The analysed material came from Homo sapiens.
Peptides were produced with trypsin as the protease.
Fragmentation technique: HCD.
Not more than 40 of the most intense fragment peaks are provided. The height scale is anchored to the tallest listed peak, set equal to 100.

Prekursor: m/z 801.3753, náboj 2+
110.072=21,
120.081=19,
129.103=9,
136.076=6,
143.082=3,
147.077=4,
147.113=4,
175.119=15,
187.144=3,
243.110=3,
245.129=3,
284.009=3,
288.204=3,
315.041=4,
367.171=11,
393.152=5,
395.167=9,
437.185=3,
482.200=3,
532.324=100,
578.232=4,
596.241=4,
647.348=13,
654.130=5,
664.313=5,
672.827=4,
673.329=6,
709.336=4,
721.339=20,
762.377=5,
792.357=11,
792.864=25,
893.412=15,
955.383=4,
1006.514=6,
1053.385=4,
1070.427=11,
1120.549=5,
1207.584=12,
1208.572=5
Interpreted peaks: y1+ +R 175.12, y2+ +I 288.20, y4+ +PF 532.32, y5+ +D 647.35, y6+ +D 762.38, y7+ +M 893.41, y8+ +I 1006.51, y9+ +N 1120.55, y10+ +S 1207.58, y11++ +H 672.83, b3+ +[Acetyl]-TNH 395.17, b4+ +S 482.20, b5+ +N 596.24, b6+ +I 709.34, b8+ +MD 955.38, b9+ +D 1070.43, y11-NH3++ 664.31, y12-NH3++ 721.34, b5-H2O+ 578.23, b9-NH3+ 1053.39, a3+ 367.17, prec-H2O++ 792.36, prec-NH3++ 792.86, PF internal 245.13, immonium H 110.07, immonium F 120.08, y11++ M+1 673.33
Matches: {"[Acetyl]-TNHSNIMDDPFIR": 0.99}
Calculated mass: 1600.7304 Da
Intensity explained: 86%
From protein: COP9 signalosome complex subunit 2 (COPS2, P61201)
Location: 332-344
Species: Homo sapiens
Neutral mass: 1600.736 Da